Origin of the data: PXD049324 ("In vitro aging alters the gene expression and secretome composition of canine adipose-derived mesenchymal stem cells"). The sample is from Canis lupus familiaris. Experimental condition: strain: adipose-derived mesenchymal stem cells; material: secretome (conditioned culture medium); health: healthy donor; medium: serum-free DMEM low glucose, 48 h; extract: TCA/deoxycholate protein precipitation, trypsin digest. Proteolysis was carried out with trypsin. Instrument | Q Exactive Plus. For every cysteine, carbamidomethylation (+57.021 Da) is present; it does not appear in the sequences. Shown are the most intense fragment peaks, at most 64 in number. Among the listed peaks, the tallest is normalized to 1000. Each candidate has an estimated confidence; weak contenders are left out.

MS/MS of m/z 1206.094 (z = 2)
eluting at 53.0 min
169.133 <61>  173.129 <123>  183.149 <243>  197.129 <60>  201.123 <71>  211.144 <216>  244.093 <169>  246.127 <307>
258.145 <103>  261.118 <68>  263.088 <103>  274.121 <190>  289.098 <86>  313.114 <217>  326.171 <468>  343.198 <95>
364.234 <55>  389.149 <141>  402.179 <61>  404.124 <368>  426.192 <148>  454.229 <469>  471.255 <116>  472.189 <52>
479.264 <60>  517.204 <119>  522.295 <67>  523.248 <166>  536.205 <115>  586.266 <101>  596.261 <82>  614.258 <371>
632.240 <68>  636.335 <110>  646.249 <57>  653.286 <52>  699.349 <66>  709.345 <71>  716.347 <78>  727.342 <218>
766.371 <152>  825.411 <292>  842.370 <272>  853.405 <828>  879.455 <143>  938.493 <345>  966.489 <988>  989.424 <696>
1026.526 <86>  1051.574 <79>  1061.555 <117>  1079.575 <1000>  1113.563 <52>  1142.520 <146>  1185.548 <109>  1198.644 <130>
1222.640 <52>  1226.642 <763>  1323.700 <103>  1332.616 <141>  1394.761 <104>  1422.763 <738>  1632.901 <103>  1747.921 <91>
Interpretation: SIGLTEDHIIFPVPIDQCIDE
P(correct): 0.99
Mods: only the fixed ones
Formula: C107H167N25O36S
Calculated mass: 2410.1726 Da
Matched intensity: 83%
Cleavages seen: 13 of 20
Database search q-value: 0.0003
From protein: Lipocalin 2 (LCN2, A0A8C0SRA0)
Protein positions: 178-198
Taxon: Canis lupus
Neutral mass: 2410.173 Da
Peak identities: y2 (263.088); y4 (536.205); y8 (989.424); y10 (1185.548); y11 (1332.616); b2 (201.123); b3 (258.145); b7 (716.347); b8 (853.405); b9 (966.489); b10 (1079.575); b11 (1226.642); b12 (1323.700); b13 (1422.763); b15 (1632.901); b16 (1747.921); b17^2 (938.493); y5-H2O (646.249); b10-H2O (1061.555); a2 (173.129); a8 (825.411); a10 (1051.574); a11 (1198.644); a13 (1394.761); internal-PV-CO (169.133); internal-PI-CO (183.149); internal-PV (197.129); internal-PI (211.144); internal-DQ (244.093); internal-CI-CO (246.127); internal-CI (274.121); internal-QC (289.098); internal-PID (326.171); internal-HII (364.234); internal-CID (389.149); internal-QCI (402.179); internal-DQC (404.124); internal-PIDQ (454.229); internal-DHII (479.264); internal-IDQC (517.204); internal-PVPID (522.295); internal-PIDQC (614.258); internal-PIDQCI (727.342)